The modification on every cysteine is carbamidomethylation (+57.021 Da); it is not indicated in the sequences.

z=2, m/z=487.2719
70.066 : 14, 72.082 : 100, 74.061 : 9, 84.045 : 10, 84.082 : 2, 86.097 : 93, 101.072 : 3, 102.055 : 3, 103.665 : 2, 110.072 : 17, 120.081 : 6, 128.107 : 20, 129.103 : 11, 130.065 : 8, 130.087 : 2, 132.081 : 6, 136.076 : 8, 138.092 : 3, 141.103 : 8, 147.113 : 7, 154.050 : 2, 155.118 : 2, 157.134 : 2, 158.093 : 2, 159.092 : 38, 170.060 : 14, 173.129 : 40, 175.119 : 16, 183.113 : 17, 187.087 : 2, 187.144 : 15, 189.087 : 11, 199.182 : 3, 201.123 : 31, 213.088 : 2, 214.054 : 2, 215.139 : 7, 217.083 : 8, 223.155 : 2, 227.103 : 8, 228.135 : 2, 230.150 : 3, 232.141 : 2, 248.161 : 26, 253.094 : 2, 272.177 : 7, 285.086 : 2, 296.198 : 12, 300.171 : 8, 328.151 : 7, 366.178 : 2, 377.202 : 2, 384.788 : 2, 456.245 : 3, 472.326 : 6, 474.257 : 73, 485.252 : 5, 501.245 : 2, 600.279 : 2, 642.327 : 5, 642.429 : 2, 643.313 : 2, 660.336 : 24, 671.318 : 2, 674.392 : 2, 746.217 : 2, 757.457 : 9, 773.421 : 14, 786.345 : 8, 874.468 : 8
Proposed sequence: VTLWPETK, near certain
Modifications: none
Formula: C46H72N10O13
Mass error: +1.2 ppm
Explained intensity: 75%
Bonds covered: 7 of 7
Protein: Cyclase/dehydrase (Pden_3870, A1B8U2)
Position in protein: 71-78
Species: Paracoccus denitrificans
Neutral mass: 972.529 Da
Marked peaks: 147.113 [y1], 248.161 [y2], 377.202 [y3], 474.257 [y4], 660.336 [y5], 773.421 [y6], 874.468 [y7], 201.123 [b2], 129.103 [y1-H2O], 130.087 [y1-NH3], 230.150 [y2-H2O], 456.245 [y4-H2O], 642.327 [y5-H2O], 643.313 [y5-NH3], 183.113 [b2-H2O], 296.198 [b3-H2O], 173.129 [a2], 187.144 [int(TL-CO)], 215.139 [int(TL)], 227.103 [int(PE)], 272.177 [int(LW-CO)], 300.171 [int(LW)], 328.151 [int(PET)], 70.066 [imm(P)], 72.082 [imm(V)], 74.061 [imm(T)], 84.045 [imm(E-H2O)], 84.082 [imm(K-NH3)], 86.097 [imm(L/I)], 102.055 [imm(E)], 159.092 [imm(W)]

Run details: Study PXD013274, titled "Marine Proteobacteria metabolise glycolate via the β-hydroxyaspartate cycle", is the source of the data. The sample originates from Paracoccus denitrificans PD1222. Digestion of the proteins employed trypsin. The experiment used Q Exactive as its mass spectrometer.